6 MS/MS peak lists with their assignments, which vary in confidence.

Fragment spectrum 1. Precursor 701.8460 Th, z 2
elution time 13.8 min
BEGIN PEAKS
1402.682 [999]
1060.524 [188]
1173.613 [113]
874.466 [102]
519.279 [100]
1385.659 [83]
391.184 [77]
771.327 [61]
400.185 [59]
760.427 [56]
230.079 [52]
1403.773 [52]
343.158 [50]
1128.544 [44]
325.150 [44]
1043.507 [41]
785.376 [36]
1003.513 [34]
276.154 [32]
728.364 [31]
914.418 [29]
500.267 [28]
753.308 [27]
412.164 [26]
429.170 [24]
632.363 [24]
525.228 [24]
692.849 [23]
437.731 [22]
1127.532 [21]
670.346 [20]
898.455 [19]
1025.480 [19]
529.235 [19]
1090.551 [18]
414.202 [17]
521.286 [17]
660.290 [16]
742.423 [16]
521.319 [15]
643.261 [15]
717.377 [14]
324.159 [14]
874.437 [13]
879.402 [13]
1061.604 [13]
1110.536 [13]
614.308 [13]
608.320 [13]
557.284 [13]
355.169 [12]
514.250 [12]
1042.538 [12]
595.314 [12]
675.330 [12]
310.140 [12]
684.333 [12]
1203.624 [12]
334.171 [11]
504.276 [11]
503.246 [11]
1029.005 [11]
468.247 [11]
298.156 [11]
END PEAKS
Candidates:
1) (fo)-GGSLGENQIKDEK [75%]
2) GGS(fo)LGENQIKDEK [10%]
Same sequence; the site is what is uncertain.
Protein's organism: Mus musculus
Assigned peaks (best match): 230.079 is b3, 276.154 is y2, 325.150 is b4-H2O, 343.158 is b4, 391.184 is y3, 400.185 is b5, 414.202 is internal LGEN, 437.731 is y7++, 519.279 is y4, 529.235 is b6, 632.363 is y5, 643.261 is b7, 692.849 is parent-H2O++, 742.423 is y6-H2O, 753.308 is b8-H2O, 760.427 is y6, 771.327 is b8, 874.466 is y7, 1003.513 is y8, 1043.507 is y9-NH3, 1060.524 is y9, 1127.532 is b11, 1173.613 is y10, 1402.682 is parent

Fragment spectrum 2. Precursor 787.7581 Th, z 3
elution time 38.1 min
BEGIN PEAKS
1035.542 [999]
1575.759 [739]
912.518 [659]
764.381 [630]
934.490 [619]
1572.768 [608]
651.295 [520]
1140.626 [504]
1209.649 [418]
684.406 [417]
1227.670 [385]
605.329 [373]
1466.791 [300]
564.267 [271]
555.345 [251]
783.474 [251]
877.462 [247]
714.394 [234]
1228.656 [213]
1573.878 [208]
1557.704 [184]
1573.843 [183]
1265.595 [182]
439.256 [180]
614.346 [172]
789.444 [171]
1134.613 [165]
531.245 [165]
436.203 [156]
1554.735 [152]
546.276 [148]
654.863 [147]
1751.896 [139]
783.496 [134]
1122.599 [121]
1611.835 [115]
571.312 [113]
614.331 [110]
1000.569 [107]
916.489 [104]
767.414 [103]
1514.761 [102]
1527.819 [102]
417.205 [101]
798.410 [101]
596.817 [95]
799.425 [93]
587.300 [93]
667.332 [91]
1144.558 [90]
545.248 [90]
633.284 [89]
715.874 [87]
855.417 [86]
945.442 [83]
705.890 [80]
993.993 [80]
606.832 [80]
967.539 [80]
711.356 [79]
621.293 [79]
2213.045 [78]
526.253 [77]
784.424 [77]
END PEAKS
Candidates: no reliable match

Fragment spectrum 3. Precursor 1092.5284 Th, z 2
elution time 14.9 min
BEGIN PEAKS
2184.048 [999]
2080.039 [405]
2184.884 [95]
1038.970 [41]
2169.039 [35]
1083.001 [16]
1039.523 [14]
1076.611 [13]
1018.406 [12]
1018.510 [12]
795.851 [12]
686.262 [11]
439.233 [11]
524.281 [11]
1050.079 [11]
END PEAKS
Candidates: none found

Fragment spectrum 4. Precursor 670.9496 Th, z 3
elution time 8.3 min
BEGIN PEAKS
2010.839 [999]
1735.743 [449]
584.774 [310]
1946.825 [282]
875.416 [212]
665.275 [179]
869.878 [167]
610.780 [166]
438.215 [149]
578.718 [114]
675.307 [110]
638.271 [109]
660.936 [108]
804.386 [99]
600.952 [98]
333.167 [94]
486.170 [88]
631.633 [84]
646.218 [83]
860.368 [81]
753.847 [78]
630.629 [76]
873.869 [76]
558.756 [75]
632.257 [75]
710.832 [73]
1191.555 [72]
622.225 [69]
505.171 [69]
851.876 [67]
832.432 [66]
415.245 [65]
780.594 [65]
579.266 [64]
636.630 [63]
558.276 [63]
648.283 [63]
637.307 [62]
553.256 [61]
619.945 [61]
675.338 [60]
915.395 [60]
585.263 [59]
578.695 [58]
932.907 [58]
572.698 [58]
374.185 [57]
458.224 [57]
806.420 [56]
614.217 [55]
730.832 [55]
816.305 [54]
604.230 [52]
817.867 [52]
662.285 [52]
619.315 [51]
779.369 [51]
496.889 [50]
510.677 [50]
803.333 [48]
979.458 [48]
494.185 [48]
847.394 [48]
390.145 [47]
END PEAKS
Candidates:
1) M(ox)QNDSAENETAEGEEK(cam)R [15%]
2) M(ox)QNDSAENETAEGE(cam)EKR [10%]
3) M(ox)QNDSAENETAEGEE(cam)KR [10%]
Same sequence; the site is what is uncertain.
Assigned peaks (best match): 390.145 is b3, 438.215 is y7++, 505.171 is b4, 553.256 is y9++, 646.218 is b6-NH3, 665.275 is parent-NH3+++, 675.338 is y5, 753.847 is y13++, 804.386 is y6, 875.416 is y7, 1735.743 is y15, 2010.839 is parent

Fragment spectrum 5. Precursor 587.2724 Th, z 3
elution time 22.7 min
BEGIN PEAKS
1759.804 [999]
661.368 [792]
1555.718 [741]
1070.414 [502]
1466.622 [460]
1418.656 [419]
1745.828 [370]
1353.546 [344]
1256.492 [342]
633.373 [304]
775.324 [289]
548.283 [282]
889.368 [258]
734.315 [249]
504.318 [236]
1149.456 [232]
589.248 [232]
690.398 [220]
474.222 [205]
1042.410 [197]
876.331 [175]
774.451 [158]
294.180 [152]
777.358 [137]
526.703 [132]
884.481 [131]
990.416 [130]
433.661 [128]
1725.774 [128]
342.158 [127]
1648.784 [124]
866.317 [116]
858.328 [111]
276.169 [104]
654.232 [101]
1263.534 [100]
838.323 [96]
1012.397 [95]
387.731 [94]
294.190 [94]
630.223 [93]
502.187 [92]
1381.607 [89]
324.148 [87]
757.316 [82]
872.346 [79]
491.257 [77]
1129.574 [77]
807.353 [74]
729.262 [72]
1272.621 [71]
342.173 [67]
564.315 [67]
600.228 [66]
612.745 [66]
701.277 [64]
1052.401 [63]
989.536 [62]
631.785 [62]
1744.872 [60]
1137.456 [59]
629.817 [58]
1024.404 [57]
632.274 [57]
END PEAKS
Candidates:
1) GFHC(cam)ESSAH(cam)WPIFK [90%]
Chemical formula: C81H110N22O21S
Mass error: +1.0 ppm
Intensity explained: 48%
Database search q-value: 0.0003
Protein's organism: Mus musculus
Order not shown by the fragments: G1-F2, S6-A8
Assigned peaks: 276.169 is y2-H2O, 294.180 is y2, 324.148 is b3-H2O, 342.158 is b3, 502.187 is b4, 504.318 is y4, 526.703 is b9-H2O++, 629.817 is y10++, 690.398 is y5, 807.353 is b13++, 858.328 is b8-H2O, 876.331 is b8, 884.481 is y6, 1052.401 is b9-H2O, 1070.414 is b9, 1129.574 is y9, 1256.492 is b10, 1353.546 is b11, 1418.656 is y11, 1466.622 is b12, 1555.718 is y12, 1759.804 is parent

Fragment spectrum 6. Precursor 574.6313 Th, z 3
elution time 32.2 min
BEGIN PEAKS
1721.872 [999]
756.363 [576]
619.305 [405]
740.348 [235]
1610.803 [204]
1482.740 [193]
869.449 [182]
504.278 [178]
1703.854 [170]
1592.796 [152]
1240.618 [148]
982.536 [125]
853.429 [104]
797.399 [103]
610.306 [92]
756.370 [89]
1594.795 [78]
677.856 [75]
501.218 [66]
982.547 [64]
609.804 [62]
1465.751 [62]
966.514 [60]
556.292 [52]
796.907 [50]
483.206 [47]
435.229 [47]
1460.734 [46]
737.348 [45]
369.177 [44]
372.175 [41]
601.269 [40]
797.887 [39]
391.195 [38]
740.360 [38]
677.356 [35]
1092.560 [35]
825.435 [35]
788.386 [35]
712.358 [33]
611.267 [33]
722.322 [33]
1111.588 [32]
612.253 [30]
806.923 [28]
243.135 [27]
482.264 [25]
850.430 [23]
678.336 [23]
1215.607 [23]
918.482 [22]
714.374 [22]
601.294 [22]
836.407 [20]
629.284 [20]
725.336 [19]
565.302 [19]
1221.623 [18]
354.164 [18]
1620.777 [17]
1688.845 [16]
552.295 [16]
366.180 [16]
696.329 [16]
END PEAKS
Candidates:
1) KQ(-nh3)ELEEILHDLESR [75%]
Assigned peaks: 243.135 is internal EL, 354.164 is internal Q(-nh3)EL, 366.180 is internal LHD, 369.177 is b3, 372.175 is internal ELE, 391.195 is y3, 435.229 is y7++, 482.264 is b4, 483.206 is internal Q(-nh3)ELE, 501.218 is internal ELEE, 504.278 is y4, 552.295 is b9++, 556.292 is y9++, 601.294 is y5-H2O, 609.804 is b10++, 610.306 is b10++ iso1, 619.305 is y5, 677.356 is y11++, 740.348 is b6, 756.363 is y6, 788.386 is y13-H2O++, 797.399 is y13++, 825.435 is a7, 836.407 is b7-NH3, 853.429 is b7, 869.449 is y7, 966.514 is b8, 982.536 is y8, 1111.588 is y9, 1240.618 is y10, 1460.734 is b12, 1482.740 is y12, 1721.872 is parent

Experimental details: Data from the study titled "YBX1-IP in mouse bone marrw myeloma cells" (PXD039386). Taxonomy: Mus musculus. The digest was prepared with trypsin. How were the spectra acquired? On Q Exactive HF, using CID.